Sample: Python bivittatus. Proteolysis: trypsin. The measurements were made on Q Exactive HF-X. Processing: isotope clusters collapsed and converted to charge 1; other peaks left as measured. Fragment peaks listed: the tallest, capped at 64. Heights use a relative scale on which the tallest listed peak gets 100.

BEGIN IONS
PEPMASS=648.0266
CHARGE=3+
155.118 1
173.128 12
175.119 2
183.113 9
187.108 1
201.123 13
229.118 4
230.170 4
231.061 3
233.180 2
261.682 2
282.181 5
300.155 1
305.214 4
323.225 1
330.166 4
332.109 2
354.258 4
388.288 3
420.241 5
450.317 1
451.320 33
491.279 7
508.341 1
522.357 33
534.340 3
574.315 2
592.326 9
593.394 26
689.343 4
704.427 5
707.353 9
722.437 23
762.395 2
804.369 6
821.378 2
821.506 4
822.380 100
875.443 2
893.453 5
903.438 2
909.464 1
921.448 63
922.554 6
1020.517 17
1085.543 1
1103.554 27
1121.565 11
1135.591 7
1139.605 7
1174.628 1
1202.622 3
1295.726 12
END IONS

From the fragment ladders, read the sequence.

Precursor m/z 648.0266, charge 3+, neutral mass 1941.058 Da.

Take water plus a proton (19.018) as the start and read the y series from the C-terminus:
y1 451.320: +432.302 = K(+304.21)
y2 522.357: +71.037 = A
y3 593.394: +71.037 = A
y4 722.437: +129.043 = E
y5 821.506: +99.069 = V
y6 922.554: +101.048 = T
From the last y ion to the intact peptide (MH+): 1019.51 = an unresolved gap

b ladder (N-terminus first), start = proton (1.007):
b1 420.241: +419.234 = D with the terminal +304.21
b2 491.279: +71.038 = A
b3 592.326: +101.047 = T
b4 707.353: +115.027 = D
b5 822.380: +115.027 = D
b6 921.448: +99.068 = V
b7 1020.517: +99.069 = V
b8 1121.565: +101.048 = T

The peptide matched here is (+304.21)-DATDDVVTVEAAK(+304.21); its mass is calculated as 1941.055 Da.

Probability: 0.99
Fragment ions:
  173.128 int. VT-CO
  183.113 int. VT-H2O
  201.123 int. VT
  229.118 int. VE
  231.061 int. DD
  261.682 y2^2
  300.155 int. VEA
  305.214 intact tag
  330.166 int. TVE
  332.109 int. TDD
  420.241 b1
  451.320 y1
  491.279 b2
  522.357 y2
  574.315 b3-H2O
  592.326 b3
  593.394 y3
  689.343 b4-H2O
  704.427 y4-H2O
  707.353 b4
  722.437 y4
  804.369 b5-H2O
  821.506 y5
  822.380 b5
  893.453 a6
  903.438 b6-H2O
  921.448 b6
  922.554 y6
  1020.517 b7
  1103.554 b8-H2O
  1121.565 b8
  1202.622 b9-H2O